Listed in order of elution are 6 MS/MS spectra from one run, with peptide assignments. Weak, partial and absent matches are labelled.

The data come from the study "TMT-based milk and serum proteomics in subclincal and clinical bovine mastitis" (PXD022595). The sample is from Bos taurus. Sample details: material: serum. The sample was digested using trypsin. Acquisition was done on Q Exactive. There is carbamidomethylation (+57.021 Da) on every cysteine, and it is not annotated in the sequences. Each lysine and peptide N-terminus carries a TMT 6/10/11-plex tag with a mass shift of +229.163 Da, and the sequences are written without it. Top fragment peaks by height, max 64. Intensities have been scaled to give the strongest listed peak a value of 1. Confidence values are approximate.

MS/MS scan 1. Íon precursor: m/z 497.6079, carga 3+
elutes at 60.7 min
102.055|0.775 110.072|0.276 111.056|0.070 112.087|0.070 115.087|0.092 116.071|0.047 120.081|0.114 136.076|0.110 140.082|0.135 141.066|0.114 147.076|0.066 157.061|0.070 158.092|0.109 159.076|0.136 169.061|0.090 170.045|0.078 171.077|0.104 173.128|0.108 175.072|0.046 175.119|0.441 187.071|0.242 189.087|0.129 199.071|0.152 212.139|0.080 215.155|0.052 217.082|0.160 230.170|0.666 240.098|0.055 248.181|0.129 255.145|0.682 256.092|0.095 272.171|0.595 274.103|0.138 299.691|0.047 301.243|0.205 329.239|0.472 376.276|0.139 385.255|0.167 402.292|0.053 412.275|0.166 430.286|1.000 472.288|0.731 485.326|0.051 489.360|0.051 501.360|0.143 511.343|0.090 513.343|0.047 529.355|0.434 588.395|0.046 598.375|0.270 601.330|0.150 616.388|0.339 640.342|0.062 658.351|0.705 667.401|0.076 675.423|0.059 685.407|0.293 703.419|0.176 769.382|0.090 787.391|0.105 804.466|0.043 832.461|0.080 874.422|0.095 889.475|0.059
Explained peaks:
mz,ion
175.119,y1+ +R
272.171,y2+ +P
385.255,y3+ +L
472.288,y4+ +S
601.330,y5+ +E
658.351,y6+ +G
787.391,y7+ +E
874.422,y8+ +S
329.239,b1+ +V
430.286,b2+ +T
529.355,b3+ +V
616.388,b4+ +S
703.419,b5+ +S
832.461,b6+ +E
889.475,b7+ +G
158.092,y1-NH3+
255.145,y2-NH3+
640.342,y6-H2O+
769.382,y7-H2O+
412.275,b2-H2O+
511.343,b3-H2O+
598.375,b4-H2O+
685.407,b5-H2O+
301.243,a1+
402.292,a2+
501.360,a3+
588.395,a4+
675.423,a5+
804.466,a6+
147.076,internal SS-CO
157.061,internal SS-H2O
159.076,internal EG-CO
169.061,internal EG-H2O
175.072,internal SS
187.071,internal EG
189.087,internal SE-CO
199.071,internal SE-H2O
217.082,internal SE
256.092,internal SEG-H2O
274.103,internal SEG
102.055,immonium E
112.087,immonium R-NH3
230.170,tag ion
Assignment: VTVSSEGESLPR isolated at M+1, probability 99%
Matched intensity: 84%; Order not shown by the fragments: none

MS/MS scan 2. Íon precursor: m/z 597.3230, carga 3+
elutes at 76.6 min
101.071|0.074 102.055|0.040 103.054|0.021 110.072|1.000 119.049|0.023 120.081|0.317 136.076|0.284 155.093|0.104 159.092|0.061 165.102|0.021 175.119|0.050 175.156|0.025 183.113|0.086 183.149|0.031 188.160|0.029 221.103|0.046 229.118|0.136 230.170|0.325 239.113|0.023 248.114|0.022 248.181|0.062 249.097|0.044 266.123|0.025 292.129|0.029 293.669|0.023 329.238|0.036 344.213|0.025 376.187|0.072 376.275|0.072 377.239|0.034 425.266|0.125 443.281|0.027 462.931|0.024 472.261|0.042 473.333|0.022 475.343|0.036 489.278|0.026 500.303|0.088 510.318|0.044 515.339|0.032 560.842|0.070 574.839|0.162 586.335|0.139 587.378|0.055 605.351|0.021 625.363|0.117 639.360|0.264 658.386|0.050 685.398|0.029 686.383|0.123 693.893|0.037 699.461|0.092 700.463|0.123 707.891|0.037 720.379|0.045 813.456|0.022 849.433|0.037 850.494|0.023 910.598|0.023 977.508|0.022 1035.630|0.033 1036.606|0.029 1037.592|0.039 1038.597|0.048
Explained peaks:
mz,ion
175.119,y1+ +R
489.278,y5+
586.335,y6+ +P
293.669,y6++
685.398,y7+ +V
813.456,y8+ +Q
344.213,b1+ +N
443.281,b2+ +V
500.303,b3+ +G
686.383,b4+ +W
977.508,b6+ +YQ
658.386,a4+
101.071,immonium Q
136.076,immonium Y
159.092,immonium W
230.170,tag ion
Assignment: NVGWYQQVPGSGLR, probability 99%
Error: -0.1 ppm; Matched intensity: 26%; Order not shown by the fragments: Y5-Q6, G10-L13

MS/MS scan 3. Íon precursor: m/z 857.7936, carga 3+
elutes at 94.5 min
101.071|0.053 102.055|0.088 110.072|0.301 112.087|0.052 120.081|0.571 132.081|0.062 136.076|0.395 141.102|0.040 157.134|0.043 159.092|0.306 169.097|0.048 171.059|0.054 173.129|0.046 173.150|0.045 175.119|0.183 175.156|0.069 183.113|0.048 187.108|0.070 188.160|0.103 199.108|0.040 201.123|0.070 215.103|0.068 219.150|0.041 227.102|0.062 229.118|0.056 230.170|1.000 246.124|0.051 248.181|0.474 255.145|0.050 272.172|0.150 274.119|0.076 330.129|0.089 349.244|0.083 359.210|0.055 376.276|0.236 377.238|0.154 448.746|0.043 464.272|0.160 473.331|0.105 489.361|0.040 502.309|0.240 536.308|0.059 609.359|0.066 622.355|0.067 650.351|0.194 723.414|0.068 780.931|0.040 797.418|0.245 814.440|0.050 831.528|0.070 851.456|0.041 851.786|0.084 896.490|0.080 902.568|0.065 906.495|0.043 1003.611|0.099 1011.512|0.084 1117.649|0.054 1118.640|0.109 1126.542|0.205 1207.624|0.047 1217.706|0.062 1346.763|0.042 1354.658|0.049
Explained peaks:
mz,ion
175.119,y1+ +R
272.172,y2+ +P
831.528,y5+ +TTK
902.568,y6+ +A
1003.611,y7+ +T
502.309,y7++
1118.640,y8+ +N(deam)
1217.706,y9+ +V
609.359,y9++
723.414,y11++ +VE
780.931,y12++ +D
377.238,b1+ +F
464.272,b2+ +S
650.351,b3+ +W
797.418,b4+ +F
896.490,b5+ +V
1011.512,b6+ +D
1126.542,b7+ +D
1354.658,b9+ +VE
255.145,y2-NH3+
349.244,a1+
622.355,a3+
851.786,prec-H2O+++
187.108,internal VD-CO
201.123,internal VE-CO
215.103,internal VD
229.118,internal VE
246.124,internal SW-CO
274.119,internal SW
330.129,internal VDD
102.055,immonium E
112.087,immonium R-NH3
120.081,immonium F
159.092,immonium W
230.170,tag ion
Assignment: FSWFVDDVEVN(deam)TATTKPR, probability 98%
Error: +6.5 ppm; Matched intensity: 65%; Order not shown by the fragments: V8-E9, T14-K16

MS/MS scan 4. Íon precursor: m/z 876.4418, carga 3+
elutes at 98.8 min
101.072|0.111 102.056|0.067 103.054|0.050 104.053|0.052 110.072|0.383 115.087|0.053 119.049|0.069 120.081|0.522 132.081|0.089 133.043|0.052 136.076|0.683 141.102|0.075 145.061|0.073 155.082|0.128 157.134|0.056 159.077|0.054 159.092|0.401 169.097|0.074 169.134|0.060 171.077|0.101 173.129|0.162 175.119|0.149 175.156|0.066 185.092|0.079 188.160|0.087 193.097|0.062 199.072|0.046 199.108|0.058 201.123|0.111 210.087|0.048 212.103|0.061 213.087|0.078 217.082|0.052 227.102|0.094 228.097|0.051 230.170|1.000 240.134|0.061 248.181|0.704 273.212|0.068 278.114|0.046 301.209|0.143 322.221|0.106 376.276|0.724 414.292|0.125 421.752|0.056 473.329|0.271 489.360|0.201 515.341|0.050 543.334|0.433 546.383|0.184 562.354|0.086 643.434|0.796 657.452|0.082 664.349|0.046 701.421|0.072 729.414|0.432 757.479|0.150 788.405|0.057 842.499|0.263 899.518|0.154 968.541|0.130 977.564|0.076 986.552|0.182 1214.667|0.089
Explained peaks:
mz,ion
175.119,y1+ +R
301.209,b1+ +A
414.292,b2+ +L
543.334,b3+ +E
729.414,b4+ +W
842.499,b5+ +L
899.518,b6+ +G
986.552,b7+ +S
968.541,b7-H2O+
273.212,a1+
515.341,a3+
701.421,a4+
102.056,immonium E
136.076,immonium Y
159.092,immonium W
230.170,tag ion
Assignment: ALEWLGSVDTSGSTGYNPGLESR isolated at M+2, probability 90%
Matched intensity: 39%; Order not shown by the fragments: V8-S22

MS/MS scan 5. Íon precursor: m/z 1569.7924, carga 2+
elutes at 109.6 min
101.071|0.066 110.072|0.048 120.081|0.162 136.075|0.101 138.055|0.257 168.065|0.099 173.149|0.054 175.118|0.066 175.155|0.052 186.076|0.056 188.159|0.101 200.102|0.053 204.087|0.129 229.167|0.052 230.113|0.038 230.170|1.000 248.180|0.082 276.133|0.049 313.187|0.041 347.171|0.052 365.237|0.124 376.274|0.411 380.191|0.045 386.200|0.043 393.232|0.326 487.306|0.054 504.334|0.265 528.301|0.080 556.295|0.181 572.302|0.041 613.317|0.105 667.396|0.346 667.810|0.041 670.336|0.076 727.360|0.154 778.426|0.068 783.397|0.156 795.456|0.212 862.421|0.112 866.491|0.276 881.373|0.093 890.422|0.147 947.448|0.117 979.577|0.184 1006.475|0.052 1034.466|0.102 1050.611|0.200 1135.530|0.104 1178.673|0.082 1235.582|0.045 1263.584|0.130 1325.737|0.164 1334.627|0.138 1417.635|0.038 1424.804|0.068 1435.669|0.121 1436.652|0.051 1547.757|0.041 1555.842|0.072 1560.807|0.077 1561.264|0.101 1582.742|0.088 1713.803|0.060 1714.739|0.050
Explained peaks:
mz,ion
376.274,y1+ +K
504.334,y2+ +Q
667.396,y3+ +Y
795.456,y4+ +Q
866.491,y5+ +A
979.577,y6+ +L
1050.611,y7+ +A
1178.673,y8+ +Q
1325.737,y9+ +F
1424.804,y10+ +V
1555.842,y11+ +M
393.232,b1+ +Y
556.295,b2+ +Y
613.317,b3+ +G
670.336,b4+ +G
727.360,b5+ +G
890.422,b6+ +Y
947.448,b7+ +G
1034.466,b8+ +S
1135.530,b9+ +T
1263.584,b10+ +Q
1334.627,b11+ +A
1435.669,b12+ +T
1582.742,b13+ +F
487.306,y2-NH3+
778.426,y4-NH3+
365.237,a1+
528.301,a2+
1006.475,a8+
1235.582,a10+
200.102,internal QA
230.113,internal TQ
276.133,internal FQ
313.187,internal QAL
347.171,internal FQA
101.071,immonium Q
120.081,immonium F
136.075,immonium Y
230.170,tag ion
Assignment: YYGGGYGSTQATFMVFQALAQYQK isolated at M+1, probability 99%
Matched intensity: 76%; Order not shown by the fragments: none

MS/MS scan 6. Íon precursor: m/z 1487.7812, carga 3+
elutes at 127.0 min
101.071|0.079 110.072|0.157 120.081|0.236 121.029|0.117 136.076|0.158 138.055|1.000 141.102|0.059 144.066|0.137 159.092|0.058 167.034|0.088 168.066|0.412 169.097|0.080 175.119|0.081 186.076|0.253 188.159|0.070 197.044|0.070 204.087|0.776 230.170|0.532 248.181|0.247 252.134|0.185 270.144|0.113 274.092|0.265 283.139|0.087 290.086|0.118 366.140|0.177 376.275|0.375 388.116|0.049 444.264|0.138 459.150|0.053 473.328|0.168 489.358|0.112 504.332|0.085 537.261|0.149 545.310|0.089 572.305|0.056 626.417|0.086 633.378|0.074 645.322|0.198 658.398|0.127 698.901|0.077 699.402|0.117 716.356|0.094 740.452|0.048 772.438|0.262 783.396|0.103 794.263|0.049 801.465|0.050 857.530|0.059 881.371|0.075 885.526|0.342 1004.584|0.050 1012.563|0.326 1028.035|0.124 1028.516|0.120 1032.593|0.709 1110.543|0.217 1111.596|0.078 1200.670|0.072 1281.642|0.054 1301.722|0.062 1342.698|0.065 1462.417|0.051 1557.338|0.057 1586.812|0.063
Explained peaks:
mz,ion
376.275,y1+ +K
489.358,y2+ +L
626.417,y3+ +H
740.452,y4+ +N
1342.698,y9+
1586.812,y11+ +ML
1028.035,y15++
444.264,b2+ +VD
545.310,b3+ +T
658.398,b4+ +I
772.438,b5+ +N
885.526,b6+ +L
1032.593,b7+ +F
1200.670,b9+ +PA
1301.722,b10+ +T
857.530,a6+
252.134,internal PAT-H2O
270.144,internal PAT
283.139,internal PGQ
645.322,internal PATLFD
101.071,immonium Q
110.072,immonium H
120.081,immonium F
159.092,immonium W
230.170,tag ion
Assignment: VDTINLFPATLFDALMVAQNPGQWMLSCQNLNHLK isolated at M+3, probability 80%